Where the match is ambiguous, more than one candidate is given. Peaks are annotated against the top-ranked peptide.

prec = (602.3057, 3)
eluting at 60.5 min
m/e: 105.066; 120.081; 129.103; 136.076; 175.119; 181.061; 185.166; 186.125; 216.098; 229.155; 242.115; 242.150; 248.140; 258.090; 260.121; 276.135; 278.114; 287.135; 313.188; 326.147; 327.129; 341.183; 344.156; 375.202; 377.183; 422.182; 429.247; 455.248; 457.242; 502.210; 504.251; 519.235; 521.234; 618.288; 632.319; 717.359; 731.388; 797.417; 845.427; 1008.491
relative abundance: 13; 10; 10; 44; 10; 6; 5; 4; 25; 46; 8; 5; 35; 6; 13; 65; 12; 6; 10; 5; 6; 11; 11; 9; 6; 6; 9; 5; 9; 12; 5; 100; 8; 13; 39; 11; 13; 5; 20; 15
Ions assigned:
175.119,y1
422.182,y3
519.235,y4
260.121,y4(2+)
632.319,y5
731.388,y6
845.427,y7
1008.491,y8
216.098,b2
287.135,b3
344.156,b4
457.242,b5
797.417,b9
502.210,y4-NH3
326.147,b4-H2O
327.129,b4-NH3
429.247,a5
242.115,int(PSG)
242.150,int(AGI)
258.090,int(PC[Carbamidomethyl])
278.114,int(YN)
341.183,int(PSGV)
377.183,int(VYN)
618.288,int(PSGVYN)
136.076,imm Y
Suggested sequence: SQAGIPSGVYNVIPC[Carbamidomethyl]SR
Reliability: 0.99
Also possible: n/a
Modified residues: carbamidomethylation on C15
Molecular formula: C77H125N23O25S
Monoisotopic mass: 1803.8938 Da
Error: +0.8 ppm
Bonds covered: 11 of 16
Protein match: Succinate-semialdehyde dehydrogenase, mitochondrial (ALDH5A1, P51649)
Species: Homo sapiens
Observed mass: 1803.895 Da
Residues the ladder does not order: S1-Q2, P6-V9, C15-S16

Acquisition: Derived from Homo sapiens. Experimental condition: material: liver tissue; method: LC-MS/MS, Q Exactive HF. The technique used to fragment the peptides was HCD.